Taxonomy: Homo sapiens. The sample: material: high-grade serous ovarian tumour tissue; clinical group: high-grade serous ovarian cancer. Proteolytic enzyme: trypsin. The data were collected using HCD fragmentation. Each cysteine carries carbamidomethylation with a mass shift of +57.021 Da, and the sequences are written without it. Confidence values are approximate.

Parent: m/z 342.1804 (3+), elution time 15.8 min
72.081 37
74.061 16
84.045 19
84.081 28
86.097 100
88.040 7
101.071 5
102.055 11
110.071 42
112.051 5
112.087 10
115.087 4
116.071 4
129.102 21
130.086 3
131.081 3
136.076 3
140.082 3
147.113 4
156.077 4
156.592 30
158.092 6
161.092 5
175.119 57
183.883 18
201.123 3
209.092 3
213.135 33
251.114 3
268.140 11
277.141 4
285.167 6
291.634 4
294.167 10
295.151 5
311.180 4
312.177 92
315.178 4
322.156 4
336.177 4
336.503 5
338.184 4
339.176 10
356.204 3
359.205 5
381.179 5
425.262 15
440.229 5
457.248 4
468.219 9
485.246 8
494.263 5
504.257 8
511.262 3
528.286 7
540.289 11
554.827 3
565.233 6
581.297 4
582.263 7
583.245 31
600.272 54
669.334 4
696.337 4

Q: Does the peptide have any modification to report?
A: Nope.

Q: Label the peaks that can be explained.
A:
- 175.119: y1
- 312.177: y2
- 156.592: y2²⁺
- 425.262: y3
- 213.135: y3²⁺
- 540.289: y4
- 669.334: y5
- 285.167: b2
- 356.204: b3
- 485.246: b4
- 600.272: b5
- 158.092: y1-NH3
- 294.167: y2-H2O
- 295.151: y2-NH3
- 440.229: y7-NH3²⁺
- 268.140: b2-NH3
- 339.176: b3-NH3
- 468.219: b4-NH3
- 582.263: b5-H2O
- 583.245: b5-NH3
- 291.634: b5-H2O²⁺
- 696.337: b6-NH3
- 101.071: a1
- 457.248: a4
- 336.177: precursor-H2O³⁺
- 336.503: precursor-NH3³⁺
- 84.045: imm. E-H2O
- 86.097: imm. L/I
- 88.040: imm. D
- 102.055: imm. E
- 110.071: imm. H
- 112.087: imm. R-NH3

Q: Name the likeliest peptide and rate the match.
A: QRAEDIHR
Estimated confidence: 0.99

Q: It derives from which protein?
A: Lipopolysaccharide-responsive and beige-like anchor protein (LRBA, P50851), residues 1906 to 1913.

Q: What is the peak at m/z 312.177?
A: At m/z 312.177 the ion is y2, which denotes the last 2 residues (HR), charge 1+.